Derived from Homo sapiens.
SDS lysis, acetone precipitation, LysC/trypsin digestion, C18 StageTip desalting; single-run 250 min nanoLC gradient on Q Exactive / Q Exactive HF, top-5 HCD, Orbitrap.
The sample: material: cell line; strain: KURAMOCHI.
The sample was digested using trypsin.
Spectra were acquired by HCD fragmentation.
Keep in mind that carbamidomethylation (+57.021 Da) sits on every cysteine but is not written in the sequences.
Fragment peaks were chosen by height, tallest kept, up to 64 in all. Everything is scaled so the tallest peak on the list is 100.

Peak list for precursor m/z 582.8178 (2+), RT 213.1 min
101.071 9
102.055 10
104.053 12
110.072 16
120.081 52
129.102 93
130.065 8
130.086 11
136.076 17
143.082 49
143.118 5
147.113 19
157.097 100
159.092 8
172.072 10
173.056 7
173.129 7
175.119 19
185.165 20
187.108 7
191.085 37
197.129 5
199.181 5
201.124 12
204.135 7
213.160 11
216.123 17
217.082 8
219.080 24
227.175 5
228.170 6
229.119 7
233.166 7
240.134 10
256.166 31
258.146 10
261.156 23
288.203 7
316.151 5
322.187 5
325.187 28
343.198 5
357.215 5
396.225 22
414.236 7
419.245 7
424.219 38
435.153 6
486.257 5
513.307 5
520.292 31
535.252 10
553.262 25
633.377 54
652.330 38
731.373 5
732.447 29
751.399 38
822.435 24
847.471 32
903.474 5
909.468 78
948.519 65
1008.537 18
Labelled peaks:
147.113  y1
204.135  y2
261.156  y3
424.219  y4
553.262  y5
652.330  y6
751.399  y7
822.435  y8
909.468  y9
1008.537  y10
157.097  b1
256.166  b2
343.198  b3
414.236  b4
513.307  b5
130.086  y1-NH3
187.108  y2-NH3
535.252  y5-H2O
325.187  b3-H2O
396.225  b4-H2O
129.102  a1
228.170  a2
201.124  int VE-CO
229.119  int VE
240.134  int VSA-H2O
258.146  int VSA
357.215  int VSAV
102.055  imm(E)
136.076  imm(Y)
Suggested sequence: [Carbamyl]-LVSAVVEYGGK (0.99)
Modified residues: carbamylation on the N-terminus; Molecular formula: C52H85N13O17; Theoretical neutral mass: 1163.6186 Da; Precursor error: +2.1 ppm; Protein match: Vacuolar protein sorting-associated protein 45 (VPS45, Q9NRW7); Residues: 422-432; Measured neutral mass: 1163.621 Da
Probable second peptide in the scan: SMTDVLTMLR, charge 2, m/z 583.80; its peaks: y1 175.119, b2 219.080, y2 288.203, y3 419.245, b4 435.153, y4 520.292, y5 633.377, y6 732.447, y7 847.471, y8 948.519